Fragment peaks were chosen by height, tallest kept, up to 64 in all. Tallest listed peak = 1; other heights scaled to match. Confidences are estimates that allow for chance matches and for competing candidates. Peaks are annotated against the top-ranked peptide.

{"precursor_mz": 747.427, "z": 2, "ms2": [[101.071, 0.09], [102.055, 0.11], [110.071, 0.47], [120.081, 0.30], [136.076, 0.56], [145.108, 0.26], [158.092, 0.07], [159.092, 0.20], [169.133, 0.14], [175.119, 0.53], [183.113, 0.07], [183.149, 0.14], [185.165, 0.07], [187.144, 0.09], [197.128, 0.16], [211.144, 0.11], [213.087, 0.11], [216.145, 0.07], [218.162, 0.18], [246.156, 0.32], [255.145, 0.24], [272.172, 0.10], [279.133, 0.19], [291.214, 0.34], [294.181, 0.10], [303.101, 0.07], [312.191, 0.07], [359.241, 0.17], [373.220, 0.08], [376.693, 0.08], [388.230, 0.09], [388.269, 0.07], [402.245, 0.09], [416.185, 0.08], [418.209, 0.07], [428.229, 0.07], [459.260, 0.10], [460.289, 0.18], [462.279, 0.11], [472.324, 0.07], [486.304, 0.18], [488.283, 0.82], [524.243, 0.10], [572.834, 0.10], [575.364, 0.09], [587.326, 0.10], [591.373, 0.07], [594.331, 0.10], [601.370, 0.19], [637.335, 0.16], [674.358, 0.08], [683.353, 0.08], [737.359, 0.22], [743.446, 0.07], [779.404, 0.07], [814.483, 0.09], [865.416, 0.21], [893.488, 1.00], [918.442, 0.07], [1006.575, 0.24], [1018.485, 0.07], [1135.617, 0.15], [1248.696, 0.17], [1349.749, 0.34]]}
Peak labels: 175.119 (y1) | 272.172 (y2) | 683.353 (y5) | 893.488 (y7) | 1006.575 (y8) | 1135.617 (y9) | 1248.696 (y10) | 246.156 (b1) | 359.241 (b2) | 488.283 (b3) | 601.370 (b4) | 158.092 (y1-NH3) | 255.145 (y2-NH3) | 418.209 (y3-NH3) | 779.404 (y6-NH3) | 218.162 (a1) | 460.289 (a3) | 183.149 (int IP-CO) | 211.144 (int IP) | 294.181 (int PIT-H2O) | 312.191 (int PIT) | 459.260 (int PITF) | 102.055 (immonium E) | 120.081 (immonium F) | 136.076 (immonium Y) | 145.108 (tag ion)
Top candidate: (itraq4)-TLEIPITFYPR (prob. 99%)
Modified residues: an iTRAQ 4-plex tag on the N-terminus; Chemical formula: C69[13C]3H112N15[15N]O18; Theoretical neutral mass: 1492.8412 Da; Matched intensity: 57%; Backbone bonds with an ion: 7 of 10; Taxon: Mus musculus; Observed mass: 1492.839 Da; Residues the ladder does not order: P5-I6, T7-Y9

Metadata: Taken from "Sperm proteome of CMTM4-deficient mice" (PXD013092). organism=Mus musculus. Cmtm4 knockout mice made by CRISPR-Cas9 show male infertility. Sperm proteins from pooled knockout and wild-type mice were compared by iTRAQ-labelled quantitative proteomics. The sample: material: sperm; itraq mix: Cmtm4 knockout and wild type. Proteins were subjected to digestion with trypsin. Acquired on Q Exactive.